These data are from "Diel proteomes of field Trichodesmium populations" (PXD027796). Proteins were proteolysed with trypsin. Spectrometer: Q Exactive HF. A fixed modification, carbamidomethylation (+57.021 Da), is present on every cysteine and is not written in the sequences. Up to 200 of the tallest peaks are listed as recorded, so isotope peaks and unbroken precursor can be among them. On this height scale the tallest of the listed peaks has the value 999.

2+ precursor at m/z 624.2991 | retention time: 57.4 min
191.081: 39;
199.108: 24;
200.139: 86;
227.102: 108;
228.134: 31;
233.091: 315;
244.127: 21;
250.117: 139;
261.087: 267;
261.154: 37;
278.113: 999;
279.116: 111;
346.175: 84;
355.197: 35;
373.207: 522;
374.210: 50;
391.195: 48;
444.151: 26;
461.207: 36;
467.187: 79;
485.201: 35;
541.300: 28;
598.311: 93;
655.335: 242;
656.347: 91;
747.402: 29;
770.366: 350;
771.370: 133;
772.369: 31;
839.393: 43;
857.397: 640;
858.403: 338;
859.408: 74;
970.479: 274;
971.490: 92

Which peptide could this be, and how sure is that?
YNISN[Deamidated]GGPAPEK
Reliability: 0.99

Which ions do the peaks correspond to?
373.21 y3 +PEK, 541.30 y5 +PA, 655.34 y7 +GG, 770.37 y8 +N[Deamidated], 857.40 y9 +S, 970.48 y10 +I, 278.11 b2 +YN, 391.20 b3 +I, 355.20 y3-H2O, 839.39 y9-H2O, 261.09 b2-NH3, 250.12 a2, 199.11 int PE-CO, 200.14 int NI-CO, 227.10 int PE, 228.13 int NI, 279.12 b2 M+1, 374.21 y3 M+1, 771.37 y8 M+1, 772.37 y8 M+2, 858.40 y9 M+1, 859.41 y9 M+2, 971.49 y10 M+1

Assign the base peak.
m/z 278.113 is b2: the first 2 residues (YN), charge 1+.